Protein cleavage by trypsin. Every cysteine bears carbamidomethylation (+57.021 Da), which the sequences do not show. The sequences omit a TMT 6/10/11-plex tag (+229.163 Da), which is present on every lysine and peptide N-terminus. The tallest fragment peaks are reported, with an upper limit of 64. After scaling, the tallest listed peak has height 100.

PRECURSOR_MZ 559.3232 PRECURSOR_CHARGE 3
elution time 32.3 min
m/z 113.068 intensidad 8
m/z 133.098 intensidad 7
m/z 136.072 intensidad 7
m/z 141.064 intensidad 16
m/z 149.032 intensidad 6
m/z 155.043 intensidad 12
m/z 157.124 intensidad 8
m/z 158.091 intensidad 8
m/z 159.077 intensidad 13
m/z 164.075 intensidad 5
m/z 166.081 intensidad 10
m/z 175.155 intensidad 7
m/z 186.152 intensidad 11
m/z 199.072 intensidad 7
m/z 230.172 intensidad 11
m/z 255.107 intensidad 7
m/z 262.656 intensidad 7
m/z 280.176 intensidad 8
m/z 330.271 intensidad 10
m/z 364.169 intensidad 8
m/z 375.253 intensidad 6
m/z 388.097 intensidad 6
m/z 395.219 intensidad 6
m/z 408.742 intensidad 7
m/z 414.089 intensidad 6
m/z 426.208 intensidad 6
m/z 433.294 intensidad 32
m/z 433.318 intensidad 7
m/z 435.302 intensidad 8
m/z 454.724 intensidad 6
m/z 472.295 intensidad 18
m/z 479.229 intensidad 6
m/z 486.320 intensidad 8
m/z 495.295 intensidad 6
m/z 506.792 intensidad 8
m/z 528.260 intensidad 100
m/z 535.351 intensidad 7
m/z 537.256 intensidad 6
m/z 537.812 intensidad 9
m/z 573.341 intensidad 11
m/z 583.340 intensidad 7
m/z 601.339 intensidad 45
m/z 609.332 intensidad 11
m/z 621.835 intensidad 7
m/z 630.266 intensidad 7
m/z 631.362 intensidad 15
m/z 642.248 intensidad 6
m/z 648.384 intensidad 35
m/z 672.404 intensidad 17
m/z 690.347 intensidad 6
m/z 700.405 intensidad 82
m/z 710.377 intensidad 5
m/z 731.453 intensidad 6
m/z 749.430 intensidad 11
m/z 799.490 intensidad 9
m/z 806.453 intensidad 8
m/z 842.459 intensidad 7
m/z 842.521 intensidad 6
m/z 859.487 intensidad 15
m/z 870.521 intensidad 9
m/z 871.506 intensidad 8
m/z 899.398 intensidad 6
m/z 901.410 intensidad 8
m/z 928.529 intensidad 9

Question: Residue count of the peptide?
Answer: Length: 12 residues.

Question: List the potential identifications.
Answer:
1) IEEVVAGTNTGK | 0.99

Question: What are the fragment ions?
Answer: 700.405 = b4+, 601.339 = b3+, 648.384 = y4+, 433.294 = y2+, 472.295 = b2+, 631.362 = y4-NH3+, 859.487 = y7-H2O+, 749.430 = y5+, 573.341 = a3+, 806.453 = y6+, 395.219 = y6-NH3++

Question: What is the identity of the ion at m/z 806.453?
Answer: What appears at m/z 806.453 is y6+, namely the last 6 residues (GTNTGK), charge 1+.

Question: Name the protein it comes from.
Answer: Dynein-1, subspecies f (HaLaN_00472, A0A699Y6Y4, Haematococcus lacustris), residues 790 to 801; number of other genes with the same peptide: 1.

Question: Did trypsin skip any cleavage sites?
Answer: None.

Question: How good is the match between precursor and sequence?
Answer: With a calculated m/z of 559.3259, the error comes to -4.8 ppm.